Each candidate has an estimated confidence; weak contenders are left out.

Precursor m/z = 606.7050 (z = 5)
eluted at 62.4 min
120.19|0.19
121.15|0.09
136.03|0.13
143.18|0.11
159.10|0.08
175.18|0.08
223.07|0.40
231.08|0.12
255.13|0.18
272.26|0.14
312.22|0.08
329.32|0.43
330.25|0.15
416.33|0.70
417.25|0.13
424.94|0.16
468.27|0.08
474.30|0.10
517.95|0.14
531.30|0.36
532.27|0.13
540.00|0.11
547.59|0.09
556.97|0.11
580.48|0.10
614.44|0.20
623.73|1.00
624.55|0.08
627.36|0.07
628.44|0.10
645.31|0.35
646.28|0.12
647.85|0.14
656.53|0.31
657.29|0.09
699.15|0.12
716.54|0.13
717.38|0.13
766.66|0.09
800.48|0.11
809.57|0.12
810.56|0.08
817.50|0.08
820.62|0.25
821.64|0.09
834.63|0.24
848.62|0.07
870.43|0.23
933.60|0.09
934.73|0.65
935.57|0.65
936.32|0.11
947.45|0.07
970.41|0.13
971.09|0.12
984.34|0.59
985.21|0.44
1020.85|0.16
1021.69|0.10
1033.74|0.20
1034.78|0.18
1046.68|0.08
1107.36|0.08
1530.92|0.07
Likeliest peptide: SYWK(+14.02)ALGISPFHEHAEVVFTANDSGPR [likely, 80%]
Marked peaks: 623.73 b(16)³⁺, 416.33 y(4), 934.73 b(16)²⁺, 984.34 b(17)²⁺, 329.32 y(3), 223.07 a(2), 531.30 y(5), 645.31 y(6), 656.53 b(17)³⁺, 820.62 b(7), 834.63 b(14)²⁺, 870.43 b(15)²⁺, 1033.74 b(18)²⁺, 120.19 imm F, 272.26 y(2), 417.25 y(4) M+1, 716.54 y(7), 532.27 y(5) M+1, 136.03 imm Y, 646.28 y(6) M+1, 556.97 b(14)³⁺, 800.48 y(8)-NH3, 580.48 b(15)³⁺, 628.44 y(6)-NH3, 821.64 b(7) M+1, 933.60 b(8), 817.50 y(8), 159.10 imm W, 175.18 y(1), 1046.68 y(10)-NH3, 1107.36 b(19)²⁺, 312.22 y(3)-NH3, 947.45 y(9)-NH3, 627.36 y(6)-H2O, 1530.92 b(13)

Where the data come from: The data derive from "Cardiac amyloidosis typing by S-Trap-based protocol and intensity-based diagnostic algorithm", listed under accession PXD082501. Organism: Homo sapiens. Recorded for this sample: material: endomyocardial biopsy, amyloid-rich microdissected area; clinical group: cardiac amyloidosis; extract: S-Trap tryptic digest. The sample was digested using trypsin. Fragmentation by HCD; spectra measured on Orbitrap Fusion. MS2 resolution: low (0.5 m/z tolerance).